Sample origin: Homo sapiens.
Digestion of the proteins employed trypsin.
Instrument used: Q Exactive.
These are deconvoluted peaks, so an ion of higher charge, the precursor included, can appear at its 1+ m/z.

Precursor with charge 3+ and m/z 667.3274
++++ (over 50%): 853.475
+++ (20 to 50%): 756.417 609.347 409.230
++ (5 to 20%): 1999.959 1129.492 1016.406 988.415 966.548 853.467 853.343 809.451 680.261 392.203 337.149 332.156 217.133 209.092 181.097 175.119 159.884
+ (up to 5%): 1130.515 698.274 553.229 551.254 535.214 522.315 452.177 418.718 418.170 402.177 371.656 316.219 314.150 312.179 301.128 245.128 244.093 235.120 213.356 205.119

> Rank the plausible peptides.
* EPQDTYHYLPFSLPHR (99%)

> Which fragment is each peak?
| m/z | ion |
|---|---|
| 175.119 | y1 |
| 312.179 | y2 |
| 409.230 | y3 |
| 205.119 | y3++ |
| 522.315 | y4 |
| 609.347 | y5 |
| 756.417 | y6 |
| 853.467 | y7 |
| 966.548 | y8 |
| 392.203 | y3-NH3 |
| 209.092 | b2-H2O |
| 337.149 | b3-H2O |
| 452.177 | b4-H2O |
| 553.229 | b5-H2O |
| 853.343 | b7-H2O |
| 1016.406 | b8-H2O |
| 1129.492 | b9-H2O |
| 1999.959 | p |
| 217.133 | internal PF-CO |
| 235.120 | internal PH |
| 244.093 | internal QD |
| 245.128 | internal PF |
| 301.128 | internal YH |
| 402.177 | internal TYH |

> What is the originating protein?
Clusterin (CLU, P10909), residues 199 to 214.

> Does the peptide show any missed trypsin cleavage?
No missed cleavages.